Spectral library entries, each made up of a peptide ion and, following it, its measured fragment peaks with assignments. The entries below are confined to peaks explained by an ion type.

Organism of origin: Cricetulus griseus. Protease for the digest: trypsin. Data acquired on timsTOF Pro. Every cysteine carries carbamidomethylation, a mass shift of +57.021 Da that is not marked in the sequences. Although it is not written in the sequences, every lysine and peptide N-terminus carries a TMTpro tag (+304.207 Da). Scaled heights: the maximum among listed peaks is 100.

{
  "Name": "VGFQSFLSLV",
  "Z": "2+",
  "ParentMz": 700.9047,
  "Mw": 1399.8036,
  "mz": [101.07, 120.08, 376.28, 404.28, 461.31, 580.38, 608.37, 736.43, 793.44, 795.46, 805.45, 823.46, 952.52, 970.53, 1083.61, 1152.64],
  "intensity": [2, 100, 4, 7, 13, 4, 30, 22, 2, 4, 40, 43, 3, 15, 2, 5],
  "annotation": ["immonium Q", "immonium F", "a1", "b1", "b2", "a3", "b3", "b4", "y7", "a5", "b5-H2O", "b5", "b6-H2O", "b6", "b7", "b8-H2O"]
}
Conf.: 0.99

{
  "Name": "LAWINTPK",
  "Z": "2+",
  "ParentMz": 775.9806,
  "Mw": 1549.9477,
  "mz": [159.09, 305.21, 390.30, 418.30, 451.32, 489.33, 548.37, 631.41, 647.42, 649.42, 675.41, 763.46, 766.97, 767.47, 788.50, 876.54, 902.54, 975.59, 1003.59, 1062.62, 1133.67, 1550.95],
  "intensity": [8, 3, 3, 7, 2, 7, 19, 1, 3, 7, 10, 9, 2, 4, 9, 8, 6, 1, 6, 2, 3, 100],
  "annotation": ["immonium W", "tag ion", "a1", "b1", "y1", "b2", "y2", "y3-H2O", "a3", "y3", "b3", "y4", "p-H2O(2+)", "p-NH3(2+)", "b4", "y5", "b5", "a6", "b6", "y6", "y7", "p"]
}
Conf.: 0.99

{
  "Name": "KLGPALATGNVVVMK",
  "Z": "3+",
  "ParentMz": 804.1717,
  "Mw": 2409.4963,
  "mz": [451.32, 582.36, 680.95, 681.43, 700.45, 709.45, 737.52, 743.44, 780.50, 850.59, 865.54, 879.57, 915.07, 980.60, 1075.72, 1151.68, 1160.80, 1188.80, 1204.71, 1259.82, 1531.94, 1603.02, 1631.01, 2410.51],
  "intensity": [15, 53, 12, 55, 8, 23, 5, 5, 52, 13, 11, 6, 5, 4, 39, 6, 13, 66, 4, 52, 100, 28, 63, 32],
  "annotation": ["y1", "y2", "b8(2+)", "y3", "b9-H2O(2+)", "b9(2+)", "b1", "y12-H2O(2+)", "y4", "b2", "b12(2+)", "y5", "b13(2+)", "b14(2+)", "b5", "y8", "a6", "b6", "y9-H2O", "b7", "b10", "a11", "b11", "p"]
}
Conf.: 0.99

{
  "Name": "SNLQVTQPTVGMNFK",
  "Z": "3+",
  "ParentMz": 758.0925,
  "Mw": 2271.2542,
  "mz": [101.07, 120.08, 189.07, 230.12, 242.15, 305.21, 355.20, 392.25, 451.32, 478.29, 486.24, 488.28, 506.29, 591.38, 598.39, 619.37, 695.40, 712.43, 747.43, 818.51, 826.45, 829.47, 843.47, 846.50, 883.47, 900.49, 919.55, 929.54, 947.55, 999.56, 1047.61, 1057.60, 1075.61, 1100.61, 1180.63, 1197.66, 1307.70],
  "intensity": [4, 7, 3, 2, 2, 4, 5, 7, 21, 4, 2, 3, 59, 14, 24, 58, 6, 32, 100, 7, 2, 3, 14, 45, 4, 52, 2, 21, 27, 12, 8, 10, 23, 3, 2, 28, 5],
  "annotation": ["immonium Q", "immonium F", "internal GM", "internal TQ", "internal LQ", "tag ion", "internal PTVG", "b1", "y1", "a2", "internal PTVGM", "b2-H2O", "b2", "a3", "y2", "b3", "y3-NH3", "y3", "b4", "a5", "y4-NH3", "b5-NH3", "y4", "b5", "y5-NH3", "y5", "a6", "b6-H2O", "b6", "y6", "a7", "b7-H2O", "b7", "y7", "y8-NH3", "y8", "y9-H2O"]
}
Conf.: 0.99

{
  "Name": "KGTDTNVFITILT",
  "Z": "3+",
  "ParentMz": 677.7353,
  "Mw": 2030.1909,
  "mz": [120.08, 215.14, 737.51, 843.48, 895.59, 1010.61, 1111.65, 1225.70, 1296.77, 1324.77, 1443.83, 1471.84, 1556.92, 1584.91, 1667.96, 1668.97],
  "intensity": [53, 1, 1, 1, 4, 14, 16, 90, 26, 100, 11, 67, 1, 13, 7, 11],
  "annotation": ["immonium F", "y2-H2O", "b1", "b10(2+)", "b3", "b4", "b5", "b6", "a7", "b7", "a8", "b8", "a9", "b9", "b10-H2O", "b10-H2O M+1"]
}
Conf.: 0.99